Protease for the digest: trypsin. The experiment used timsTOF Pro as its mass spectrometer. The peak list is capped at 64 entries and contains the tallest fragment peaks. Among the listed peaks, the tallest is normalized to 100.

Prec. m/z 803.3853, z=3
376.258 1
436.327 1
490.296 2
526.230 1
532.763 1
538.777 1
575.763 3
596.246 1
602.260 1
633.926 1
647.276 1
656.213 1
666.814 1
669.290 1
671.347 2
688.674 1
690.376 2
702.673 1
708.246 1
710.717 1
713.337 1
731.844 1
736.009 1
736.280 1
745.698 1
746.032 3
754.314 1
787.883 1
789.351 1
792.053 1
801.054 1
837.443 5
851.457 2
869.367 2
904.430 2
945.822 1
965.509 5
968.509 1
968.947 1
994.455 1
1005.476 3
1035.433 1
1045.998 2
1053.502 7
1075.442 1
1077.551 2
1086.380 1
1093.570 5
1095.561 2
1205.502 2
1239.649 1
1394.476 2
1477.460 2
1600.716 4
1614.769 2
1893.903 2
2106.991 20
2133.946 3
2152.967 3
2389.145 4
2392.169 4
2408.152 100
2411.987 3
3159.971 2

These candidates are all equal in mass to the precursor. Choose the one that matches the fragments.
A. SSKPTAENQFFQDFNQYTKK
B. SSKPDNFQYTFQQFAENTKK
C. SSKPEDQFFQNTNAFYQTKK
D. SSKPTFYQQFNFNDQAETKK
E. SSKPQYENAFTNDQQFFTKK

B, i.e. SSKPDNFQYTFQQFAENTKK.

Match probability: 0.99
Fragment assignments: 2408.15 precursor, 1053.50 y17++, 965.51 y8, 837.44 y7, 1093.57 y9, 2133.95 b18, 575.76 b10-H2O++, 1614.77 y13-H2O, 690.38 y6, 490.30 y4, 904.43 b8, 671.35 y11++, 1893.90 y15, 702.67 y17+++, 376.26 y3, 538.78 y9-NH3++, 713.34 b12-H2O++